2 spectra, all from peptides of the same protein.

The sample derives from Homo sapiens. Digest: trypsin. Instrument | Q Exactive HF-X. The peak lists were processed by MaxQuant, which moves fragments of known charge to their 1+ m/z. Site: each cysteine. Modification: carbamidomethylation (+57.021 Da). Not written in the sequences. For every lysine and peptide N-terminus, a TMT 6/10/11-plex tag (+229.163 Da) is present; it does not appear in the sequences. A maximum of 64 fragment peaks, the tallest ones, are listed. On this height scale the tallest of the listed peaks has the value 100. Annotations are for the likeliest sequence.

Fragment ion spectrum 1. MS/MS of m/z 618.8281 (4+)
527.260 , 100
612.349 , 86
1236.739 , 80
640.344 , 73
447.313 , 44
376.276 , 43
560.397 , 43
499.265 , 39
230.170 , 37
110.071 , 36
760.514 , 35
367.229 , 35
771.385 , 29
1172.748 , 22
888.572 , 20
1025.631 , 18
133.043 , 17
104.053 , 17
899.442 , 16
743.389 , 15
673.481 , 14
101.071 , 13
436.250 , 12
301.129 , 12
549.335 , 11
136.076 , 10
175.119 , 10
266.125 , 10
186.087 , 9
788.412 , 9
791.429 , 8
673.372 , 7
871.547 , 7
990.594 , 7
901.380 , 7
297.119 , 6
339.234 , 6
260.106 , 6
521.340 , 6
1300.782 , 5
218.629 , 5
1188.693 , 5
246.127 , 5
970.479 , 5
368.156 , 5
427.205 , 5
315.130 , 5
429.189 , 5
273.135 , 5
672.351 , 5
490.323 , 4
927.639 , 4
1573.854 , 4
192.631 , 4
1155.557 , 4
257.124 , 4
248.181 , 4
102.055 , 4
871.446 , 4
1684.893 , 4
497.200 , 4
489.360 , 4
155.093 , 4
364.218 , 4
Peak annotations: 376.276 is y1 +K | 447.313 is y2 +A | 560.397 is y3 +L | 673.481 is y4 +I | 760.514 is y5 +S | 888.572 is y6 +Q | 1025.631 is y7 +H | 1188.693 is y8 +Y | 1573.854 is y12 | 367.229 is b1 +H | 527.260 is b2 +C | 640.344 is b3 +I | 771.385 is b4 +M | 899.442 is b5 +Q | 970.479 is b6 +A | 1155.557 is b8 +NA | 871.547 is y6-NH3 | 1684.893 is y13-NH3 | 339.234 is a1 | 499.265 is a2 | 612.349 is a3 | 743.389 is a4 | 871.446 is a5 | 186.087 is internal-AN | 257.124 is internal-ANA | 260.106 is internal-MQ | 266.125 is internal-HQ | 273.135 is internal-YH-CO | 297.119 is internal-NAE-H2O | 301.129 is internal-YH | 315.130 is internal-NAE | 429.189 is internal-YHQ | 101.071 is immonium Q | 102.055 is immonium E | 104.053 is immonium M | 110.071 is immonium H | 133.043 is immonium C(cam) | 136.076 is immonium Y | 230.170 is intact tag
Rank 1: HCIMQANAEYHQSILAK
Confidence in the match: 0.99

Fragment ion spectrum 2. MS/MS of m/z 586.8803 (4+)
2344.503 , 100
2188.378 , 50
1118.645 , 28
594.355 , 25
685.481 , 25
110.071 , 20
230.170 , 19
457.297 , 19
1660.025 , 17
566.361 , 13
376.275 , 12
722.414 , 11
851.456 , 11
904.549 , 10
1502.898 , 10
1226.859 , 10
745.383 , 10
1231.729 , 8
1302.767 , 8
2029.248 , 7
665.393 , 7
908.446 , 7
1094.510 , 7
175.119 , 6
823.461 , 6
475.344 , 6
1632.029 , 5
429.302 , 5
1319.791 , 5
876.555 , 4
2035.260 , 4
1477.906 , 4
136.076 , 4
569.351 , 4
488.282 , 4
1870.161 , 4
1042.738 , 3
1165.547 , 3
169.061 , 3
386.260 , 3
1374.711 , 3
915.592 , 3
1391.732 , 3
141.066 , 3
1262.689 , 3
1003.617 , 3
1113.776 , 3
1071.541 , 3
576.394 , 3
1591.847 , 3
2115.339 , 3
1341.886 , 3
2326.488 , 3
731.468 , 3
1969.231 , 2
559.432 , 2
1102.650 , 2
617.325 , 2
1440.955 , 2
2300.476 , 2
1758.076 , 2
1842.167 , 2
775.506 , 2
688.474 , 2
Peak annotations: 376.275 is y1 +K | 475.344 is y2 +V | 685.481 is y4 +PL | 1042.738 is y5 +K | 1113.776 is y6 +A | 1226.859 is y7 +L | 1341.886 is y8 +D | 1440.955 is y9 +V | 1758.076 is y12 +TSE | 688.474 is b2 +KT | 775.506 is b3 +S | 904.549 is b4 +E | 1003.617 is b5 +V | 1118.645 is b6 +D | 1231.729 is b7 +L | 1302.767 is b8 +A | 1660.025 is b9 +K | 1870.161 is b11 +PL | 1969.231 is b12 +V | 559.432 is a1 | 876.555 is a4 | 1632.029 is a9 | 1842.167 is a11 | 2344.503 is precursor | 230.170 is intact tag
Rank 1: KTSEVDLAKPLVK
Confidence in the match: 0.99

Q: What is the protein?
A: Programmed cell death 6-interacting protein (PDCD6IP, Q8WUM4).

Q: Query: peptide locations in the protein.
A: KTSEVDLAKPLVK (11-23), HCIMQANAEYHQSILAK (249-265).

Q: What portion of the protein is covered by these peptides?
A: That is 30 of 868 residues, so 3%.